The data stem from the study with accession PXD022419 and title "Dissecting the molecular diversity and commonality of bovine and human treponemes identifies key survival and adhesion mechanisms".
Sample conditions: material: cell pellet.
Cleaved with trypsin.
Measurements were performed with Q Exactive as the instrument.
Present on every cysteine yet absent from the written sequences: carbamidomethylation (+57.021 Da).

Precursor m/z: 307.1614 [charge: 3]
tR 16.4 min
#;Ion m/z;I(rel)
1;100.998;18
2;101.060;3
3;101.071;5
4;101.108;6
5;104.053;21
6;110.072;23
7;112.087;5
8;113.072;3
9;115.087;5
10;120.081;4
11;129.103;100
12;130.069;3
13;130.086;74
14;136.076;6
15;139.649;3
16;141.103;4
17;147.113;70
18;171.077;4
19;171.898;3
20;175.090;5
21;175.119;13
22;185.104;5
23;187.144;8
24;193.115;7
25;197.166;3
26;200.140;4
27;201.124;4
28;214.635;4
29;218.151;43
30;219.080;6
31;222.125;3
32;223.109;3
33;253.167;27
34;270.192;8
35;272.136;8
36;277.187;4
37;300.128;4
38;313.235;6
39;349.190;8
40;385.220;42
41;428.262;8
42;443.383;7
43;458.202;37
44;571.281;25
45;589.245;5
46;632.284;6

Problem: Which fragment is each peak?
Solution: y1 +K (147.113) | y2 +A (218.151) | y3 +M (349.190) | b2 +IR (270.192) | b3 +D (385.220) | b3²⁺ (193.115) | b5 +AD (571.281) | y1-H2O (129.103) | y1-NH3 (130.086) | y2-H2O (200.140) | y2-NH3 (201.124) | b2-NH3 (253.167) | internal RD (272.136) | internal RDAD (458.202) | K immonium (101.108) | M immonium (104.053) | R-NH3 immonium (112.087)

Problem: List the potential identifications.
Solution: IRDADMAK
Conf.: 0.99
Other possibilities: -